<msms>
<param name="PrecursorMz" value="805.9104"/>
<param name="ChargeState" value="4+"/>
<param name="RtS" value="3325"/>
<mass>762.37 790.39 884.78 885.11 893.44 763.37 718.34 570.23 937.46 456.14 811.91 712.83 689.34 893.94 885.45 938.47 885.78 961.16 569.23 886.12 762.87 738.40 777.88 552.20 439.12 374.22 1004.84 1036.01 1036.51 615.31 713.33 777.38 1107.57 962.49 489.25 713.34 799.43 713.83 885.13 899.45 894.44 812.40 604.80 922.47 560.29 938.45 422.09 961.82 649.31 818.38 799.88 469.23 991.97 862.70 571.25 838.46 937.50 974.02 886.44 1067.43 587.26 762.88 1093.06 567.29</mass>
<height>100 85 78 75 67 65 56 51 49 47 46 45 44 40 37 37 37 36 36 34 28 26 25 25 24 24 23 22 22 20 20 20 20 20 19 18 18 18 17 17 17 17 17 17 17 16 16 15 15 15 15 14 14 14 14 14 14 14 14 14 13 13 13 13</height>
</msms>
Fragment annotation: y3 = 374.22, y4 = 489.25, y5 = 560.29, y6 = 689.34, y7 = 790.39, y8 = 937.46, y8²⁺ = 469.23, y10 = 1107.57, y13²⁺ = 712.83, y14²⁺ = 762.37, y15²⁺ = 811.91, y16²⁺ = 893.44, y19²⁺ = 1036.01, y20²⁺ = 1093.06, y26³⁺ = 961.16, b4 = 456.14, b5 = 569.23, b13²⁺ = 718.34, b14²⁺ = 799.88, b16²⁺ = 899.45, b4-NH3 = 439.12, b5-NH3 = 552.20, b6-NH3 = 649.31, y11²⁺ or b11²⁺ = 604.80
ID: NPEDLPWGKLGVEYVVESTGLFTEADKAR
How sure: very strong, 99%
Mods: none | Chemical formula: C145H222N36O47 | Monoisotopic mass: 3219.6088 Da | Intensity explained: 46% | From protein: Glyceraldehyde-3-phosphate dehydrogenase (gapC, Q43311) | Position in protein: 94-122

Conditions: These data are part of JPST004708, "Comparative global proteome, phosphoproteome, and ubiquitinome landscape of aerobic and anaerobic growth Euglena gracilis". Material from Euglena gracilis was analysed. The sample: strain: NIES-48; material: cells; treatment: aerobic; medium: nitrogen-free modified Cramer-Myers medium pH 3.5; extract: K-epsilon-GG ubiquitin remnant peptide enrichment; method: timsTOF HT, 60 min gradient, DDA. The digest was prepared with trypsin. Fragments were measured at unit resolution, so match them within 0.5 m/z.